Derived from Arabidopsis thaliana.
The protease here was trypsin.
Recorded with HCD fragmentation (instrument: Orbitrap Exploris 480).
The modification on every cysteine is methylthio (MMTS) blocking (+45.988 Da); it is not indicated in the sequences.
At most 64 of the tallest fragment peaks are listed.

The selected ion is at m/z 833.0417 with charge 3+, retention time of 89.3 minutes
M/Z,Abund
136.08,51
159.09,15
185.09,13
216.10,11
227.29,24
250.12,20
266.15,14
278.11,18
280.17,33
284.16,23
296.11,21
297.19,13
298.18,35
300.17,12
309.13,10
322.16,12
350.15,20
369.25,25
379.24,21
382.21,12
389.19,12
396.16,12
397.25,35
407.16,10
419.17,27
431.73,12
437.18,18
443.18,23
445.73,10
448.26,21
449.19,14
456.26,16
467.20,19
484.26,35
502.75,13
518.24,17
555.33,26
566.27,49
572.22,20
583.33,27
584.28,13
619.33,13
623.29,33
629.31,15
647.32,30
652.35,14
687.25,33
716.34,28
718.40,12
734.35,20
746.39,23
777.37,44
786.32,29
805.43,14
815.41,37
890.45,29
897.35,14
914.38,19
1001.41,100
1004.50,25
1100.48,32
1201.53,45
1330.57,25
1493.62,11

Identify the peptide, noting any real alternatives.
GNHSAVGPGINYETVSQVDEFCK - 0.99

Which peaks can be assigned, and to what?
296.11 y2, 443.18 y3, 572.22 y4, 687.25 y5, 786.32 y6, 914.38 y7, 1001.41 y8, 1100.48 y9, 1201.53 y10, 1330.57 y11, 1493.62 y12, 309.13 b3, 396.16 b4, 467.20 b5, 566.27 b6, 623.29 b7, 777.37 b9, 389.19 b9^2+, 890.45 b10, 445.73 b10^2+, 1004.50 b11, 502.75 b11^2+, 584.28 b12^2+, 897.35 y7-17, 449.19 b5-18, 216.10 int(SQ), 250.12 int(NY-28), 278.11 int(NY), 382.21 int(PGIN), 407.16 int(NYE), 136.08 immonium Y